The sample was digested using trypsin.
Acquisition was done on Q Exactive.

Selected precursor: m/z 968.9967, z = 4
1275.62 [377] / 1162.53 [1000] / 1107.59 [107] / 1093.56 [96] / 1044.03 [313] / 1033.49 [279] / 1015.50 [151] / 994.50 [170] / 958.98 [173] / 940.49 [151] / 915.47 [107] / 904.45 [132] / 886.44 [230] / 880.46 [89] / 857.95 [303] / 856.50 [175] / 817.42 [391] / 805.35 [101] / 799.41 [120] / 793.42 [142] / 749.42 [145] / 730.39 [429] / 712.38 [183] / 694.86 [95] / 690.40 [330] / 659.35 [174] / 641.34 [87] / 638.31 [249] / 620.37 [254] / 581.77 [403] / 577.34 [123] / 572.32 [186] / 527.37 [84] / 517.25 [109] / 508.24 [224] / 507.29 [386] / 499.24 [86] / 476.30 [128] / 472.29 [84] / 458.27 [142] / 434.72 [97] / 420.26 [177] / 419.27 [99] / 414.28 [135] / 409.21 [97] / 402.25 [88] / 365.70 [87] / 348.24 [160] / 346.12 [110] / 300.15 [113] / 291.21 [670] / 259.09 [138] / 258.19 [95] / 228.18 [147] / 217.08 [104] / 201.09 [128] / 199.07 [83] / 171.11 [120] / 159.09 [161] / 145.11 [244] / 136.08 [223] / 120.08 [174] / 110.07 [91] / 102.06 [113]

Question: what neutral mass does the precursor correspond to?
(m/z − 1.00728) × 4 = 3871.958 Da.

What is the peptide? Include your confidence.
[iTRAQ4plex]-LAENSASSEELLVAEVGISDYGDK[iTRAQ4plex]LNMELSEK[iTRAQ4plex] (confident)

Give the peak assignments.
y1 291.21
y2 420.26
y3 507.29
y4 620.37
y5 749.42
y6 880.46
y7 994.50
y8 1107.59
y9^2 690.40
y12^2 857.95
y13^2 915.47
y14^2 958.98
y16^2 1044.03
y17^2 1093.56
b1 258.19
b3 458.27
b4 572.32
b5 659.35
b6 730.39
b7 817.42
b8 904.45
b9 1033.49
b10 1162.53
b11 1275.62
y2-H2O 402.25
b5-H2O 641.34
b6-H2O 712.38
b7-H2O 799.41
b8-H2O 886.44
internal-VA 171.11
internal-SE-H2O 199.07
internal-AE 201.09
internal-SE 217.08
internal-EE 259.09
internal-VAE 300.15
internal-SEE 346.12
immonium E 102.06
immonium Y 136.08
intact tag 145.11

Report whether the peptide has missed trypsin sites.
The sequence shows 1: after K24.

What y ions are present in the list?
y1, y2, y3, y4, y5, y6, y7, y8, y9, y12, y13, y14, y16 and y17.

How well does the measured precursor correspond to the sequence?
Calc. m/z 968.9976, error -1.0 ppm.